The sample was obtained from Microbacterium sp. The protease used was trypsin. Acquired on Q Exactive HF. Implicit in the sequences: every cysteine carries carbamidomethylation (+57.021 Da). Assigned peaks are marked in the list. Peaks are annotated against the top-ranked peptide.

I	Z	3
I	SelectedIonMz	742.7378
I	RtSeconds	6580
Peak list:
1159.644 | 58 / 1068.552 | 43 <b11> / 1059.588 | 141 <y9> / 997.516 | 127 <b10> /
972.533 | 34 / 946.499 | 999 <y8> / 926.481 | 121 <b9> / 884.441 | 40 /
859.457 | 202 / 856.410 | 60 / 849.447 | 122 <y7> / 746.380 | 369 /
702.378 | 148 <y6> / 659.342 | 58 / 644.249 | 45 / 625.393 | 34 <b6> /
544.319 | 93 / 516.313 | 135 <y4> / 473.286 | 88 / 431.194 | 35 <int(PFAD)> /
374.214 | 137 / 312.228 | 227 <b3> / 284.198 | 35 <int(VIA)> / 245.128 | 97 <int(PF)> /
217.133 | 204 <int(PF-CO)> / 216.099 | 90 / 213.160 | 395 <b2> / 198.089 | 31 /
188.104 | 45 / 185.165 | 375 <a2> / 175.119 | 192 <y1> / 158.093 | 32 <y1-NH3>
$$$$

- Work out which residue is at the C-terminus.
  That is arginine (R).

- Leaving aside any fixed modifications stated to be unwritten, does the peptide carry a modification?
  No, none to report.

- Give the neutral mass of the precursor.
  From (m/z − 1.00728) × 3 we get 2225.192 Da.

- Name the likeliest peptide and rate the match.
  VIVIAEEGDAAVLPFADEVIR (confidence 0.99)

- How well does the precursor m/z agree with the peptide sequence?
  Calculated m/z 742.7387 implies an error of -1.2 ppm.

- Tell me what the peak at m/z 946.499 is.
  The peak at m/z 946.499 belongs to y8, i.e. the last 8 residues (PFADEVIR), charge 1+.

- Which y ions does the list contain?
  y1, y4, y6, y7, y8 and y9.

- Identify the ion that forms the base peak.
  m/z 946.499: y8, the last 8 residues (PFADEVIR), charge 1+.